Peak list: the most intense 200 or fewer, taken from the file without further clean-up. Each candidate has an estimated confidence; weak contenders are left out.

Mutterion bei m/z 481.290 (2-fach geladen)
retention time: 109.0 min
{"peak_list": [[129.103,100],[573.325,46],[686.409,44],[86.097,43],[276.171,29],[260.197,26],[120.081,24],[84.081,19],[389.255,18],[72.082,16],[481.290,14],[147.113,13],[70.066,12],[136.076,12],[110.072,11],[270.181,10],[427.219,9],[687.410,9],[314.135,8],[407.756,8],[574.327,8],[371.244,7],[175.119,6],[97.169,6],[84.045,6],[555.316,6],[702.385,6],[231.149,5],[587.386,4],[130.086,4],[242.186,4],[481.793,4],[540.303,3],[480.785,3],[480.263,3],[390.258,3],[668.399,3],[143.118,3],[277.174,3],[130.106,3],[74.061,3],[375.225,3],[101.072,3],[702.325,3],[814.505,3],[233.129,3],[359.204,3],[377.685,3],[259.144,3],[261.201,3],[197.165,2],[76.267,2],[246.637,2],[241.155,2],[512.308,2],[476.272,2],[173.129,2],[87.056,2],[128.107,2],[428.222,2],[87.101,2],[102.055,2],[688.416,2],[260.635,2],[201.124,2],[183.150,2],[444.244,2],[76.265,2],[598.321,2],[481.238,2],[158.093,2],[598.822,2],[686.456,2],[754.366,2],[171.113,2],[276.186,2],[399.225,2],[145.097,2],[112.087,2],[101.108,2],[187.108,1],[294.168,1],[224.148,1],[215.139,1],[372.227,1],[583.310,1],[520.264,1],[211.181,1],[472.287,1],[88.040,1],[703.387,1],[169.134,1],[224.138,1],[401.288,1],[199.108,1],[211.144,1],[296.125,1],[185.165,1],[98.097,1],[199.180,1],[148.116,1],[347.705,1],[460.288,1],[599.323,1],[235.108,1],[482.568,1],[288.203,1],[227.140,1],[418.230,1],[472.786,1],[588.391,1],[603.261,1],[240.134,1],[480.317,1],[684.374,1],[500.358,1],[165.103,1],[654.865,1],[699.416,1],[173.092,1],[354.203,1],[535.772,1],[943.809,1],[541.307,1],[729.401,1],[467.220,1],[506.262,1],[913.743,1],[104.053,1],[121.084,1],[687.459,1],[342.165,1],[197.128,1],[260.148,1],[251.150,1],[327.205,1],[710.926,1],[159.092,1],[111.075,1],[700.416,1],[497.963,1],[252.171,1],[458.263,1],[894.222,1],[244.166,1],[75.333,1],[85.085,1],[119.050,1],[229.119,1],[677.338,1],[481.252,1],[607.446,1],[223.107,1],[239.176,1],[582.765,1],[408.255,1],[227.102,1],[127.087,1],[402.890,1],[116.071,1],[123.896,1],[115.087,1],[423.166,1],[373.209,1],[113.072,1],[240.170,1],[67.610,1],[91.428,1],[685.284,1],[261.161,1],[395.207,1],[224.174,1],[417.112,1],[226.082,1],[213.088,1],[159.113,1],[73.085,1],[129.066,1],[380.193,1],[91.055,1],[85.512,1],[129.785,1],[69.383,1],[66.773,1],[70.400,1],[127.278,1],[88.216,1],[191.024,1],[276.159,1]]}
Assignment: FKLPTDLK
Confidence: 99%
Not ruled out: none close
PTMs: none; Theoretical neutral mass: 960.5644 Da; Backbone bonds with an ion: 7 of 7; Source protein: UDP-glucose:glycoprotein glucosyltransferase (Uggt, Q09332); Protein's organism: Drosophila melanogaster; Observed mass: 960.565 Da; Order taken from the database: none
Annotated peaks: y1 (147.113), y2 (260.197), y3 (375.225), y4 (476.272), y5 (573.325), y6 (686.409), y7 (814.505), y7^2 (407.756), b2 (276.171), b3 (389.255), b6 (702.385), y1-H2O (129.103), y1-NH3 (130.086), y2-H2O (242.186), y4-H2O (458.263), y5-H2O (555.316), y6-H2O (668.399), b2-NH3 (259.144), b3-H2O (371.244), b3-NH3 (372.227), b6-H2O (684.374), parent-H2O^2 (472.287), parent^2 (481.290), int. PT-CO (171.113), int. LP-CO (183.150), int. PT (199.108), int. DL-CO (201.124), int. LP (211.144), int. DL (229.119), int. PTD-H2O (296.125), int. PTD (314.135), int. LPTD (427.219), imm P (70.066), imm T (74.061), imm K-NH3 (84.081), imm L/I (86.097), imm D (88.040), imm K (101.108), imm F (120.081), imm K-NH3 isotope (85.085), imm L/I isotope (87.101), imm F isotope (121.084), y1-H2O isotope (130.106), y1 isotope (148.116), b2-NH3 isotope (260.148), y2 isotope (261.201), b2 isotope (277.174), b3 isotope (390.258), y7^2 isotope (408.255), int. LPTD isotope (428.222), parent-H2O^2 isotope (472.786), parent^2 isotope (481.793), y5 isotope (574.327), y6 isotope (687.410), y6 2nd isotope (688.416), b6 isotope (703.387)
Apparently also in the isolation window: RHPEYAVSVLLR [z=3] - y1 (175.119), y2 (288.203), b2 (294.168), y3 (401.288), y4 (500.358), b4 (520.264), y5 (587.386), y6 (686.456), b6 (754.366)

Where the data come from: Sampled organism(s): Drosophila melanogaster. Sample details: strain: S2R+; material: cells; genotype: control knockdown (lacZ dsRNA). Enzymatic digestion was performed using trypsin. Fragmentation was carried out by HCD, with Q Exactive Plus as the instrument.